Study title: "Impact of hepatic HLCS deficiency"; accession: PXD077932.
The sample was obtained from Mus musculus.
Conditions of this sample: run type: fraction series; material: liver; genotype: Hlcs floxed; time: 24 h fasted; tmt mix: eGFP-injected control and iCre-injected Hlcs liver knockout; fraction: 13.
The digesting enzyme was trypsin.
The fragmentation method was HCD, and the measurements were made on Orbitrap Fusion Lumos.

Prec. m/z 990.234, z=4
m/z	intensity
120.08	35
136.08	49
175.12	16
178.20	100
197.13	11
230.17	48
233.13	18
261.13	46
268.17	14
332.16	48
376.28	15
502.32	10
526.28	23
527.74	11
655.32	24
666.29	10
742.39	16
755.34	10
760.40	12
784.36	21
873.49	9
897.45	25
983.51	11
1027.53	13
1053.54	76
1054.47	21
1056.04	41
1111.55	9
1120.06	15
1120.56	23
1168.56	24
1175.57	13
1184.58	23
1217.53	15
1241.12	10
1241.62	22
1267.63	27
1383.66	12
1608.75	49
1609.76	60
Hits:
  M[Oxidation]LAPYYNQGYFLIEEGSK[TMT6plex]PEDVDGVLEEFGFR (confidence 99%)
Chemical formula: C179[13C]4H266N39[15N]O56S | Theoretical neutral mass: 3956.9022 Da | Explained intensity: 78% | Bond coverage: 18 of 31 | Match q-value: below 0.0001 | Source protein: Peroxisomal bifunctional enzyme (Ehhadh, Q9DBM2) | Organism: Mus musculus | Residues the ladder does not order: M1-L2, P4-Y6, N7-G9, F11-L12, E15-S17, P19-D21, G24-V25, F29-F31
Interpreted peaks:
120.08	35	immonium F
136.08	49	immonium Y
175.12	16	y1
178.20	100	unassigned
197.13	11	b2-64
230.17	48	cleaved tag
233.13	18	a2
261.13	46	b2
268.17	14	b3-64
332.16	48	b3
376.28	15	unassigned
502.32	10	internal GSK[TMT6plex]
526.28	23	y4
527.74	11	unassigned
655.32	24	y5
666.29	10	internal PYYNQ
742.39	16	unassigned
755.34	10	b6
760.40	12	unassigned
784.36	21	y6
873.49	9	unassigned
897.45	25	y7
983.51	11	y15^2
1027.53	13	unassigned
1053.54	76	y9
1054.47	21	b9
1056.04	41	unassigned
1111.55	9	y18-17^2
1120.06	15	y18^2
1120.56	23	y18^2 iso1
1168.56	24	y10
1175.57	13	b18^2
1184.58	23	y19^2
1217.53	15	b10
1241.12	10	y20^2
1241.62	22	y20^2 iso1
1267.63	27	y11
1383.66	12	unassigned
1608.75	49	y14
1609.76	60	y14 iso1